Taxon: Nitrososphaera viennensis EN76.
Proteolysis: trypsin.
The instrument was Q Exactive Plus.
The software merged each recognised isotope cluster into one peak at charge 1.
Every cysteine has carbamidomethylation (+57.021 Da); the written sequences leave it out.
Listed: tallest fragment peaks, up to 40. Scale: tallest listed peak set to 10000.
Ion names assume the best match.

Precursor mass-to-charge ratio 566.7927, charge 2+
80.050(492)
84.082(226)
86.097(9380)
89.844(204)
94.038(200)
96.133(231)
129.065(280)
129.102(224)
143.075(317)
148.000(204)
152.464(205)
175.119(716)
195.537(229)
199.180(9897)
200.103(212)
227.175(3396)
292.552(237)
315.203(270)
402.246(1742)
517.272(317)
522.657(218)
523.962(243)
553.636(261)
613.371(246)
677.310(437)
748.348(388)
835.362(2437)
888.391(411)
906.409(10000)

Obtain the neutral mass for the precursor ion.
1131.571 Da, obtained as 2 × (m/z − 1.00728).

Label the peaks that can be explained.
86.10: imm(L/I), 129.07: AG internal, 175.12: y1, 199.18: a2, 227.18: b2, 402.25: y4, 517.27: y5, 748.35: y7, 888.39: y9-H2O, 906.41: y9

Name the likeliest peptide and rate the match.
LIASACDAGVR, confident, 99%